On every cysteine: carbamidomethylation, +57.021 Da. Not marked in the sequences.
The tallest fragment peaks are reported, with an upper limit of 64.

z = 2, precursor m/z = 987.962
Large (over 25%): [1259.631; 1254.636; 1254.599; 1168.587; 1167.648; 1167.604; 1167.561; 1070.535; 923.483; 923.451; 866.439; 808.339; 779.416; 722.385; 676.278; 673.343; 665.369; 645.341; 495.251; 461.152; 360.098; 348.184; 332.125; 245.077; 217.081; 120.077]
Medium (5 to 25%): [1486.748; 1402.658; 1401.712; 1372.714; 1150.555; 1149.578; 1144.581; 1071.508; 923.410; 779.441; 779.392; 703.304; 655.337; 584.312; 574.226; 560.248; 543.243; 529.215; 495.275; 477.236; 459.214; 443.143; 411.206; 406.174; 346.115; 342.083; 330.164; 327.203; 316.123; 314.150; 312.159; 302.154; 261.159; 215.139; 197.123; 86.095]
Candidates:
* LTDEDFSPFGSGGGLFSGGK (confident, 99%)
Modifications: none
Formula: C88H127N21O31
Bond coverage: 15 of 19
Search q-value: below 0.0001
Order not fixed by the main ion series: L1-T2, G14-L15, G18-K20
Labelled peaks: 1167.561 y13, 923.451 y11, 495.251 y5, 461.152 int TDED, 779.416 y9, 1254.599 y14, 722.385 y8, 348.184 y4, 866.439 y10, 1070.535 y12, 665.369 y7, 808.339 b7, 312.159 b3-H2O, 330.164 b3, 459.214 b4, 261.159 y3, 574.226 b5, 703.304 b6-H2O, 1149.578 y13-H2O, 1150.555 y13-NH3, 215.139 b2, 86.095 imm L/I

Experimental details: Biological source: Homo sapiens. The peptides come from proteins digested with trypsin. Data acquired on TripleTOF 5600.